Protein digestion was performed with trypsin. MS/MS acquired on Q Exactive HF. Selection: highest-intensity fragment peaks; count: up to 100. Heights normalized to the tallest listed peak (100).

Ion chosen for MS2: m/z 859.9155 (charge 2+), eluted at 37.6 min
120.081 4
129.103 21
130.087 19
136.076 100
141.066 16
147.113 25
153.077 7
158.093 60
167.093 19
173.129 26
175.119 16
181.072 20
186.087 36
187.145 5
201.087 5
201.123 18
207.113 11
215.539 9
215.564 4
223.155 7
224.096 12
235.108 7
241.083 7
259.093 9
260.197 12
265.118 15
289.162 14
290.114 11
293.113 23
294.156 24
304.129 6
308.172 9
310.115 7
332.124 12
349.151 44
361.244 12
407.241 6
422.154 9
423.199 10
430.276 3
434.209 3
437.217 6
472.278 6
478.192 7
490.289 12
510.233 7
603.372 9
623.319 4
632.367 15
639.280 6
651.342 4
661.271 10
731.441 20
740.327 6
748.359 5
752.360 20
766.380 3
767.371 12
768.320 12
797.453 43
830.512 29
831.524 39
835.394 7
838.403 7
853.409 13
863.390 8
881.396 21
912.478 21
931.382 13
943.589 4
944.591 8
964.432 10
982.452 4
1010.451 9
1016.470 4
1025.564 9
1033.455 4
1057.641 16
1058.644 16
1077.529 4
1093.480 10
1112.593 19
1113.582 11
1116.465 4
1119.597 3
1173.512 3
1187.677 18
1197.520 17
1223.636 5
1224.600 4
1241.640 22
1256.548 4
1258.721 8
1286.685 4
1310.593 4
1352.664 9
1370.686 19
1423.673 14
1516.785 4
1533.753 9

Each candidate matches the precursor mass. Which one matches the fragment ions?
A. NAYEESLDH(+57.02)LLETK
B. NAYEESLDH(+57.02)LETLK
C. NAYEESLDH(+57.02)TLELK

Option B: NAYEESLDH(+57.02)LETLK.

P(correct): 0.90
Marked peaks: 147.113: y1, 260.197: y2, 361.244: y3, 490.289: y4, 603.372: y5, 797.453: y6, 912.478: y7, 1025.564: y8, 1112.593: y9, 1241.640: y10, 1370.686: y11, 1533.753: y12, 767.371: y12^2+, 186.087: b2, 349.151: b3, 478.192: b4, 1116.465: b9, 129.103: y1-18, 130.087: y1-17, 472.278: y4-18, 1223.636: y10-18, 1224.600: y10-17, 1352.664: y11-18, 332.124: b3-17, 158.093: a2, 422.154: internal-YEE, 423.199: internal-LDH(+57.02), 437.217: internal-H(+57.02)LE, 510.233: internal-SLDH(+57.02), 136.076: immonium Y